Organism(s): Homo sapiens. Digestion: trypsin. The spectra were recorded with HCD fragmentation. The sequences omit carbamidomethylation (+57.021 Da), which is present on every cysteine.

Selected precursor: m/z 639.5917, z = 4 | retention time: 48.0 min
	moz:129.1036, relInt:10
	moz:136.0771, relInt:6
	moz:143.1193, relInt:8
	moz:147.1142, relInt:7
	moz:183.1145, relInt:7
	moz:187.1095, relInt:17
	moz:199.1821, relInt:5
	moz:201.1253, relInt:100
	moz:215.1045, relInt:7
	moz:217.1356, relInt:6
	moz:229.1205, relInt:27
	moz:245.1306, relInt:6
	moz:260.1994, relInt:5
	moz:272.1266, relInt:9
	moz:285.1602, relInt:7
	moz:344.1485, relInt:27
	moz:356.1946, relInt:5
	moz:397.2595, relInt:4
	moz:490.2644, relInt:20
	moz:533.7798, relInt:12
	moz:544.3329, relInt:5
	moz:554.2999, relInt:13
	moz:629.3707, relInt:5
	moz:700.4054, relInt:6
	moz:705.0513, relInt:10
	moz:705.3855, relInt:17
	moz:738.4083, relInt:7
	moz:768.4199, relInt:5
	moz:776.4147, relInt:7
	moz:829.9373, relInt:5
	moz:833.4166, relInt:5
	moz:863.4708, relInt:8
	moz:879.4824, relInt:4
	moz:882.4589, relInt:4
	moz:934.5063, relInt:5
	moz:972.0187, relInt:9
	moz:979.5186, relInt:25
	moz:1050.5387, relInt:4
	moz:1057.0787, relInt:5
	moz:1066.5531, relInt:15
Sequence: DLDVGINAVKSYTISPNSHFHIK (confidence 99%)
Modified residues: none | Formula: C115H179N31O35 | Mass error: +7.7 ppm | Precursor neutral mass: 2554.338 Da | Residues whose order the peaks leave open: D1-L2, G5-I6, N7-A8, K10-I14, S18-H19
Peak labels: 129.1036: y1-H2O; 136.0771: immonium Y; 147.1142: y1; 187.1095: int(DV-CO); 201.1253: a2; 215.1045: int(DV); 229.1205: b2; 260.1994: y2; 272.1266: int(DVG); 285.1602: int(GIN); 344.1485: b3; 356.1946: int(GINA); 397.2595: y3; 490.2644: y8^2; 533.7798: y9^2; 544.3329: y4; 705.0513: y19^3; 705.3855: y19^3 13C; 768.4199: y6; 776.4147: y21^3; 829.9373: y14^2; 879.4824: y15^2; 882.4589: y7; 972.0187: y17^2; 979.5186: y8; 1057.0787: y19^2; 1066.5531: y9